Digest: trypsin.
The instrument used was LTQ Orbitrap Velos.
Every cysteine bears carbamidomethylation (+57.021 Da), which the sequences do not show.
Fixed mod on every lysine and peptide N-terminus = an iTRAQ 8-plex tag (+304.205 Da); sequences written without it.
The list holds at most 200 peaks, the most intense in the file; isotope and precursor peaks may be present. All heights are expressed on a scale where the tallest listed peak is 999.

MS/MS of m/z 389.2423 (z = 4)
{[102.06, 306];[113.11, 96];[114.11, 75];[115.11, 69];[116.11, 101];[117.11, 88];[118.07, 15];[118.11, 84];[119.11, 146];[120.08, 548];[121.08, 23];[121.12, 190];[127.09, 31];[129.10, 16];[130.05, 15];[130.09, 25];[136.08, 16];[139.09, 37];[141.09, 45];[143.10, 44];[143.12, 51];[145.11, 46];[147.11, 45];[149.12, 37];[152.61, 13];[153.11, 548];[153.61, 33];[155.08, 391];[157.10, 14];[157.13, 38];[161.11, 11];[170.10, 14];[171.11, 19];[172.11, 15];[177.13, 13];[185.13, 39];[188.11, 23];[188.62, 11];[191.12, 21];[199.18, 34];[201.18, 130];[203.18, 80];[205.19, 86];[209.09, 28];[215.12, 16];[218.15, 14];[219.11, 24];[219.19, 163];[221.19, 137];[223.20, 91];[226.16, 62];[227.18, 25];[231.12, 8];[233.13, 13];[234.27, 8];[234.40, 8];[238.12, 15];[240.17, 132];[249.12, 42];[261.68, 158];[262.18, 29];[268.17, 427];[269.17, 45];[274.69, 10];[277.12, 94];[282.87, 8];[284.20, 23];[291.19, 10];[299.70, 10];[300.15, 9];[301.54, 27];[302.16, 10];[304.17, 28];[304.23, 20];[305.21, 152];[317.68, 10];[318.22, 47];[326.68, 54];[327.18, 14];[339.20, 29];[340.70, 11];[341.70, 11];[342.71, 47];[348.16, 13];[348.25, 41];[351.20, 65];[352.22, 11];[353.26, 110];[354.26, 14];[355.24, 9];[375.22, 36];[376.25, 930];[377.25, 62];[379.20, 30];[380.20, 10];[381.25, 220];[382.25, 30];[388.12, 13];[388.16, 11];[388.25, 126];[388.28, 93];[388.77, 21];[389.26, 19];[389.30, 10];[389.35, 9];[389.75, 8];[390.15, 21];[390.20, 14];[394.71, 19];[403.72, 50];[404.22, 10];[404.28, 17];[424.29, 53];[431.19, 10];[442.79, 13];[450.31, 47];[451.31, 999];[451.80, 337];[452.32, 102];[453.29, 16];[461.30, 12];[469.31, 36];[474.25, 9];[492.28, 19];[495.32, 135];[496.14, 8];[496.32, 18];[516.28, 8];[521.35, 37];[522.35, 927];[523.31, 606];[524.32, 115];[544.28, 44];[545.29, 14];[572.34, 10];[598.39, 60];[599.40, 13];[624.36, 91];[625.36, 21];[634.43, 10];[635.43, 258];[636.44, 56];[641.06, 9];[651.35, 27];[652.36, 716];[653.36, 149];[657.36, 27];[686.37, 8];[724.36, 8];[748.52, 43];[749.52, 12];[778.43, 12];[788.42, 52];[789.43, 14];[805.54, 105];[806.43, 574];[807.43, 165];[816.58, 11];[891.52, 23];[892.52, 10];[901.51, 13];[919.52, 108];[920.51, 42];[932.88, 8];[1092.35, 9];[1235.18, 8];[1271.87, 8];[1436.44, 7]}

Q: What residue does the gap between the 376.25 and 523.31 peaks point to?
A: The two peaks differ by 147.06; this matches phenylalanine (F), residue mass 147.07.

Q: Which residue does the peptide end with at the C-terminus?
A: Lysine (K)

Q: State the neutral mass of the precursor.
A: Result 1552.940 Da; calc: (m/z − 1.00728) × 4.

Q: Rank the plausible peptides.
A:
- AFEPGLLAK: very high, 99%

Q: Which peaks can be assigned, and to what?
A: imm(E) = 102.06; reporter ion = 113.11; reporter ion = 114.11; reporter ion = 115.11; reporter ion = 116.11; reporter ion = 117.11; reporter ion = 118.11; reporter ion = 119.11; reporter ion = 121.12; internal PG-CO = 127.09; internal GL-CO = 143.12; internal PG = 155.08; internal LA-CO = 157.13; internal GL = 171.11; internal LA = 185.13; internal LL-CO = 199.18; y1 2+ = 226.16; internal LL = 227.18; internal FE-CO = 249.12; y2 2+ = 261.68; y2 2+ M+1 = 262.18; internal PGL = 268.17; internal PGL M+1 = 269.17; internal FE = 277.12; internal GLL = 284.20; whole tag = 305.21; y3 2+ = 318.22; a1 = 348.25; b1 = 376.25; b1 M+1 = 377.25; internal PGLL = 381.25; internal PGLL M+1 = 382.25; internal FEPG = 431.19; y1 = 451.31; y6 2+ = 451.80; y1 M+1 = 452.32; a2 = 495.32; a2 M+1 = 496.32; y2 = 522.35; b2 = 523.31; b2 M+1 = 524.32; a3 = 624.36; y3 = 635.43; y3 M+1 = 636.44; b3 = 652.36; b3 M+1 = 653.36; y4 = 748.52; y4 M+1 = 749.52; a5 = 778.43; b5-H2O = 788.42; b5-H2O M+1 = 789.43; y5 = 805.54; b5 = 806.43; b5 M+1 = 807.43; a6 = 891.52; a6 M+1 = 892.52; b6-H2O = 901.51; b6 = 919.52; b6 M+1 = 920.51

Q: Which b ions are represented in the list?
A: b1, b2, b3, b5 and b6.